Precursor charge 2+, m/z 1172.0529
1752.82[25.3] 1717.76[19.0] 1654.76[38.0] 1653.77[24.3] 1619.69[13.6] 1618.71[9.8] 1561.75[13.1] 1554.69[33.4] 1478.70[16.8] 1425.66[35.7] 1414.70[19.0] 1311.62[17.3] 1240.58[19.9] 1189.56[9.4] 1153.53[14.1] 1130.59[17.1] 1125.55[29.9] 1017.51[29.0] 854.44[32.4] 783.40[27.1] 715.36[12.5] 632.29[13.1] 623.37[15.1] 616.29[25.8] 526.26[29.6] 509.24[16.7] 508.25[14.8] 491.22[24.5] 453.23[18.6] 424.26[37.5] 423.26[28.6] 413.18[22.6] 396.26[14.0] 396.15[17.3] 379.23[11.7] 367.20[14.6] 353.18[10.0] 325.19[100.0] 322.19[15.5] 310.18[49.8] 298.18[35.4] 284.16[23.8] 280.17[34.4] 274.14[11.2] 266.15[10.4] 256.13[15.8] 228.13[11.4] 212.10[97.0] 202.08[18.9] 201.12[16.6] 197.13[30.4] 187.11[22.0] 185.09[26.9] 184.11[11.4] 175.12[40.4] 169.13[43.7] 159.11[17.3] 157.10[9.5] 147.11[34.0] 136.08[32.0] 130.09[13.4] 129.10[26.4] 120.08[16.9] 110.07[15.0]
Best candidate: SVSPVTFM[Oxidation]SNM[Oxidation]LYAC[Carbamidomethyl]SILYK, probability 99%
Formula: C104H163N23O32S3
Theoretical neutral mass: 2342.0997 Da
Matched intensity: 36%
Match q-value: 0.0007
Measured neutral mass: 2342.091 Da
Residues the ladder does not order: S1-V2, P4-M8, S9-M11, S16-I17
Identified fragments:
imm. F 120.08
y1-H2O 129.10
y1-NH3 130.09
imm. Y 136.08
y1 147.11
a2 159.11
b2 187.11
b3-H2O 256.13
int(VSP-H2O) 266.15
b3 274.14
int(PVT-H2O) 280.17
int(VSP) 284.16
int(PVT) 298.18
y2 310.18
b4-H2O 353.18
y3 423.26
y5 623.37
y6 783.40
y7 854.44
y8 1017.51
y9 1130.59
y12-CH4SO 1414.70
y12 1478.70
y13-CH4SO 1561.75

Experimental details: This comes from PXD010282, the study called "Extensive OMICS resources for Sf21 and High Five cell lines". Organisms in this study: Spodoptera frugiperda and Trichoplusia ni. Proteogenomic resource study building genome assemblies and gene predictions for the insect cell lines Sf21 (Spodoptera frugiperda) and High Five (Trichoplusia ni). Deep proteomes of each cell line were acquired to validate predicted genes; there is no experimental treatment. The peptides come from proteins digested with trypsin. Fragment m/z values are singly charged equivalents where a charge could be assigned, and as recorded otherwise.